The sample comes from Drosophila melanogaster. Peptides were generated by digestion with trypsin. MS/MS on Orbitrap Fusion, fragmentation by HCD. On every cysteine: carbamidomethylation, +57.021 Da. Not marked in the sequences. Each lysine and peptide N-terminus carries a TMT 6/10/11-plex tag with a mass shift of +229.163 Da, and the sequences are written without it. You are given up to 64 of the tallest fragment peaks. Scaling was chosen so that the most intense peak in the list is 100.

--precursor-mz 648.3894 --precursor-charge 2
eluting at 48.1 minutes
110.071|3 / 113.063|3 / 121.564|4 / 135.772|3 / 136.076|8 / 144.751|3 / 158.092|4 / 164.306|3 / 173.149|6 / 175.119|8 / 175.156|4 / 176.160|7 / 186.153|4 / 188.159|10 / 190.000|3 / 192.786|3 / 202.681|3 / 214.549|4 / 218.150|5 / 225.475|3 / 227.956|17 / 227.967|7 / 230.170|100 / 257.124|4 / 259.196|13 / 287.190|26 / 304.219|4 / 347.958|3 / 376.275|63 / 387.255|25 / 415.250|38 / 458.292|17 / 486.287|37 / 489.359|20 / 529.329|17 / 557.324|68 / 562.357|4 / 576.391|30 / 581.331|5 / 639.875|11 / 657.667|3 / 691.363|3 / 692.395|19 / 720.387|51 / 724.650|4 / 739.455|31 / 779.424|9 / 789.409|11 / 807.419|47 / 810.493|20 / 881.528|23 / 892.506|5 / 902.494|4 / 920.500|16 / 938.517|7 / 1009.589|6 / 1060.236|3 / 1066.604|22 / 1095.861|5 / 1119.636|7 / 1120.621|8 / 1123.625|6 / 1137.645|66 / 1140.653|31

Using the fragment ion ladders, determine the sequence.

The precursor ion (m/z 648.3894, charge 2+) has a neutral mass of 1294.764 Da.

y ladder from the C-terminus, baseline water + proton = 19.018:
y1 376.275: +357.257 = K(+229.16)
y2 489.359: +113.084 = L/I
y3 576.391: +87.032 = S
y4 739.455: +163.064 = Y
y5 810.493: +71.038 = A
y6 881.528: +71.035 = A
y7 1009.589: +128.061 = Q
Step from the final y ion to the whole peptide (MH+): 286.18 = G with the terminal +229.16

The b-ion series, read from the N-terminus, with a start of 1.007 (one proton):
b1 287.190: +286.183 = G with the terminal +229.16
b2 415.250: +128.060 = Q
b3 486.287: +71.037 = A
b4 557.324: +71.037 = A
b5 720.387: +163.063 = Y
b6 807.419: +87.032 = S
b7 920.500: +113.081 = L/I
Subtract the last b ion from the whole peptide (MH+, less water): 357.26 = K(+229.16)

The spectrum is assigned to GQAAYSIK, calculated mass 1294.765 Da. Note that the steps do not separate L from I.

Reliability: 99%
Peak annotations:
136.076	imm Y
230.170	intact tag
259.196	a1+
287.190	b1+
376.275	y1+
387.255	a2+
415.250	b2+
458.292	a3+
486.287	b3+
489.359	y2+
529.329	a4+
557.324	b4+
576.391	y3+
639.875	precursor-NH3++
692.395	a5+
720.387	b5+
739.455	y4+
779.424	a6+
789.409	b6-H2O+
807.419	b6+
810.493	y5+
881.528	y6+
892.506	a7+
902.494	b7-H2O+
920.500	b7+
1009.589	y7+